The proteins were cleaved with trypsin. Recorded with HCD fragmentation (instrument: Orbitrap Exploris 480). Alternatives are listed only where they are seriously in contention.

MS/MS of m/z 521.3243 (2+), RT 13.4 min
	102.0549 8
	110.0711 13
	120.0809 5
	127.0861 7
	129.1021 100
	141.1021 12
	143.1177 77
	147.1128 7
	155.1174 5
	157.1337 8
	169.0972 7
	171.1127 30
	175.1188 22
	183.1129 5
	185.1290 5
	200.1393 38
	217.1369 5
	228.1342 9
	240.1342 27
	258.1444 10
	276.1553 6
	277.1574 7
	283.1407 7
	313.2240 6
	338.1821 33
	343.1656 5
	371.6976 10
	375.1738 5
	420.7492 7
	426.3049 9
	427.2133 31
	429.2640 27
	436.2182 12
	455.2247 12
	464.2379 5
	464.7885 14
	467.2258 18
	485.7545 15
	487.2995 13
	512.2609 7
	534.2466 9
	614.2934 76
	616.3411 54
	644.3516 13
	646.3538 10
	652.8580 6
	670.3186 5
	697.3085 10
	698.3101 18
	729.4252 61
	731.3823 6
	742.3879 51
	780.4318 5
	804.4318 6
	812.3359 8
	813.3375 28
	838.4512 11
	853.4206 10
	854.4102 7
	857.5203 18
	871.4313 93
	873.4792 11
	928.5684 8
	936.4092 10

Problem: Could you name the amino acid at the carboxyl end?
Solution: Arginine [R].

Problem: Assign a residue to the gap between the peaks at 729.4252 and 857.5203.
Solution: Observed 128.0951, residue mass 128.0950, matched to lysine (K).

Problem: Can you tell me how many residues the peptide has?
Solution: 9 amino acid residues.

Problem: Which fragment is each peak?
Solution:
ion	m/z
y1	175.1188
y4	487.2995
y5	616.3411
y6	729.4252
y7	857.5203
y7^2	429.2640
b2	185.1290
b3	313.2240
b4	426.3049
y7-NH3^2	420.7492
a2	157.1337
imm E	102.0549

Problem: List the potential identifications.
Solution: IAKIEVVNR (very strong)
Apparently also in the isolation window: AVEKFEYR, charge 2, m/z 521.27; its peaks: b2 171.1127, y2 338.1821, y3 467.2258, y4 614.2934, y5 742.3879, y6 871.4313